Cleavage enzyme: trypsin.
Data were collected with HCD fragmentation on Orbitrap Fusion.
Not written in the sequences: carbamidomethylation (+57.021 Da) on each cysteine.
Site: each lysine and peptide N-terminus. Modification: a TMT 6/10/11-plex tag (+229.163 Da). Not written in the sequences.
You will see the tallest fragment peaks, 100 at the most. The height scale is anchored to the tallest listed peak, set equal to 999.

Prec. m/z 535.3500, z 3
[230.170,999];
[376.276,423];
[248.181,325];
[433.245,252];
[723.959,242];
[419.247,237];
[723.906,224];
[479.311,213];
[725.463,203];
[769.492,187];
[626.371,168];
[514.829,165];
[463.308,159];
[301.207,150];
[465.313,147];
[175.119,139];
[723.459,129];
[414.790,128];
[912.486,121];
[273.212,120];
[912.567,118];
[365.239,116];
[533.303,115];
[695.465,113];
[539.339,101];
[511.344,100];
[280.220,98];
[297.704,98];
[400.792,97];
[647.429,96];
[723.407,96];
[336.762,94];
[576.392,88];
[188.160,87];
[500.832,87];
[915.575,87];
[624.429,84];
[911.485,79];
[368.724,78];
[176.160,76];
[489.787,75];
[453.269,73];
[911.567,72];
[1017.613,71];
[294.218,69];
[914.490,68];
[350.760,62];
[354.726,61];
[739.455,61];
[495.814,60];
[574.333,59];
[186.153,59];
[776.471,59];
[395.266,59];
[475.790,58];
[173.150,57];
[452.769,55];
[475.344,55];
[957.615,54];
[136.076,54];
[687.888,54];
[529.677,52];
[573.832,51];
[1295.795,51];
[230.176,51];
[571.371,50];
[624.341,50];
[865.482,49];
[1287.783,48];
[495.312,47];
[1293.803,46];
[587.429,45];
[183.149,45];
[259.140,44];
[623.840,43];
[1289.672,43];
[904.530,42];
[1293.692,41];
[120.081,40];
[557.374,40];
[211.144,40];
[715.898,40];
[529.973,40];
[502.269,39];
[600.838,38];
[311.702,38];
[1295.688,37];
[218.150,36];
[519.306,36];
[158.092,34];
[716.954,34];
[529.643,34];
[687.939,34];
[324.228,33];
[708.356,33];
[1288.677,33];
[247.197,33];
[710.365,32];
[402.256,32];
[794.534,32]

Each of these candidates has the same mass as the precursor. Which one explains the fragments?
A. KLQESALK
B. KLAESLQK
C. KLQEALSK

Select C (KLQEALSK).

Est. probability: 0.99
Fragment matches:
230.17	whole tag
376.28	y(1)
479.31	b(4)^2
514.83	b(5)^2
463.31	y(2)
414.79	b(3)^2
647.43	y(4)
576.39	y(3)
1017.61	y(7)
294.22	b(1)^2
350.76	b(2)^2
776.47	y(5)
452.77	y(6)^2
957.62	b(4)
529.68	prec-NH3^3
571.37	b(6)^2
587.43	b(1)
904.53	y(6)